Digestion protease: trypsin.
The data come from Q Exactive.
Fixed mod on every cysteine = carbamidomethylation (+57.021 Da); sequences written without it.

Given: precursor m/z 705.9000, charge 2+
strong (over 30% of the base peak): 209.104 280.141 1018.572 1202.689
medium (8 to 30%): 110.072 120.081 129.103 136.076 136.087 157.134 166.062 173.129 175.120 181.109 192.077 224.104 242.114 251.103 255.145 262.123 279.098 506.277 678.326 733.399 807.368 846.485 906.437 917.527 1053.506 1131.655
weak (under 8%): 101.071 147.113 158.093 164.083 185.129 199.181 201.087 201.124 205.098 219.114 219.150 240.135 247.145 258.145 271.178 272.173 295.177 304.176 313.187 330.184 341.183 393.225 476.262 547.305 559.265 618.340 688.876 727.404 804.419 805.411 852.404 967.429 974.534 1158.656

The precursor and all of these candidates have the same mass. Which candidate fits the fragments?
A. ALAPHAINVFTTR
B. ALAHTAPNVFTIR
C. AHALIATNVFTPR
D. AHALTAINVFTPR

Option: D; peptide: AHALTAINVFTPR. The number of matched b and y ions is 2 for A, 6 for B, 9 for C and 11 for D.

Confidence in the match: 0.99
Fragment assignments:
* 209.10 = b2
* 280.14 = b3
* 1202.69 = y11
* 1018.57 = y9
* 110.07 = Imm-H
* 181.11 = a2
* 1131.66 = y10
* 120.08 = Imm-F
* 175.12 = y1
* 917.53 = y8
* 157.13 = AL-CO internal
* 846.49 = y7
* 733.40 = y6
* 255.15 = y2-NH3
* 272.17 = y2
* 219.15 = VF-CO internal
* 247.15 = VF internal
* 547.31 = b6-H2O
* 185.13 = AL internal
* 158.09 = y1-NH3
* 393.23 = b4
* 476.26 = b5-H2O